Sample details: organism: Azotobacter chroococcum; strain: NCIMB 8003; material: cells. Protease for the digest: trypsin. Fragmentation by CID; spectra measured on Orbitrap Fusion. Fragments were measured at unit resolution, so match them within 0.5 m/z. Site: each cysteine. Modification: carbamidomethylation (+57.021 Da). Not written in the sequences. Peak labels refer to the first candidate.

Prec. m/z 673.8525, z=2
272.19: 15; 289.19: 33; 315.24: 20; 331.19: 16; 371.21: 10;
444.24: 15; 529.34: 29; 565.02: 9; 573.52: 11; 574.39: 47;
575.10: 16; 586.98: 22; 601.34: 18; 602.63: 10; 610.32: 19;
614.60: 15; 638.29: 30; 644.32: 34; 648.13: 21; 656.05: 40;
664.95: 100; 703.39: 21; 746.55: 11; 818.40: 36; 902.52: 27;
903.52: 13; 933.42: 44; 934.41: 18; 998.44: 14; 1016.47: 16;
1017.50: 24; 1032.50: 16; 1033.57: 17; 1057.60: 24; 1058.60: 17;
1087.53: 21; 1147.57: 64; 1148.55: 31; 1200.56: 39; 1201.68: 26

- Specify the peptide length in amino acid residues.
  The peptide is 12 residues long.

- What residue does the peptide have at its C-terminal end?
  That is lysine (K).

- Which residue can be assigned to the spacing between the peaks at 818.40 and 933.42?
  The gap is 115.02, which matches aspartate (D), residue mass 115.03.

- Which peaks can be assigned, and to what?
  315.24 is b3, 331.19 is y3, 529.34 is b5, 574.39 is y5, 638.29 is y11^2, 644.32 is b6, 664.95 is p-18^2, 703.39 is y6, 818.40 is y7, 933.42 is y8, 934.41 is y8 iso1, 998.44 is b9-18, 1016.47 is b9, 1032.50 is y9, 1087.53 is b10, 1147.57 is y10, 1148.55 is y10 iso1, 1200.56 is b11, 1201.68 is b11 iso1

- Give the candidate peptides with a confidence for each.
  AKDVDDEKDAIK, 99%

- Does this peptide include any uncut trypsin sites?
  The peptide has 2, after K2 and K8.

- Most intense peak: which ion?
  m/z 664.95 = p-18^2; the whole peptide after loss of water.

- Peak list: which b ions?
  b3, b5, b6, b9, b10 and b11.